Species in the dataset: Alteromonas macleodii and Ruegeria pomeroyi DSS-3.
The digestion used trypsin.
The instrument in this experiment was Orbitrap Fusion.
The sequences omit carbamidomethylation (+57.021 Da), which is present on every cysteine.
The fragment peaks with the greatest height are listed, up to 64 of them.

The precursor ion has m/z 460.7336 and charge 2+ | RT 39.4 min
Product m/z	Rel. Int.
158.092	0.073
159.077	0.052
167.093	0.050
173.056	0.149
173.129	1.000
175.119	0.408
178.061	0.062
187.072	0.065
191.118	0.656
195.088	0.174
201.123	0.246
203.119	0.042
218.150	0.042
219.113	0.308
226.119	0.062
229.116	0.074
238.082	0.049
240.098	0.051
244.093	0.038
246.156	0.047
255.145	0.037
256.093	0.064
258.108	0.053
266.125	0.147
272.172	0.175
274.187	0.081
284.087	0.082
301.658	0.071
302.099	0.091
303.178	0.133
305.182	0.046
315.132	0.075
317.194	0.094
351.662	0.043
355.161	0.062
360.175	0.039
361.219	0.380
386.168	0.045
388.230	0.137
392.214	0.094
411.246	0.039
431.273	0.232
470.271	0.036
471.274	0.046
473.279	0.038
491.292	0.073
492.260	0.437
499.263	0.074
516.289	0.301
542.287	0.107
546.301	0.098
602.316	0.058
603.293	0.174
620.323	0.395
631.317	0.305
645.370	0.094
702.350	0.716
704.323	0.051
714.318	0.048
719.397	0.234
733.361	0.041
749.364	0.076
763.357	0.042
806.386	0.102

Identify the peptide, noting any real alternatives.
AFADQAAAR, high

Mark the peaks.
y7 at 702.350; a2 at 191.118; y1 at 175.119; b2 at 219.113; y6 at 631.317; y5 at 516.289; y4 at 388.230; y3 at 317.194; int ADQ at 315.132; y5-NH3 at 499.263; y1-NH3 at 158.092; y2 at 246.156; int ADQA at 386.168

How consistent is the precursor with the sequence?
Calculated m/z: 460.7329; error: +1.6 ppm.

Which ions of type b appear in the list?
b2.

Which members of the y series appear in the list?
y1, y2, y3, y4, y5, y6 and y7.

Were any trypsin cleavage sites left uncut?
No, none.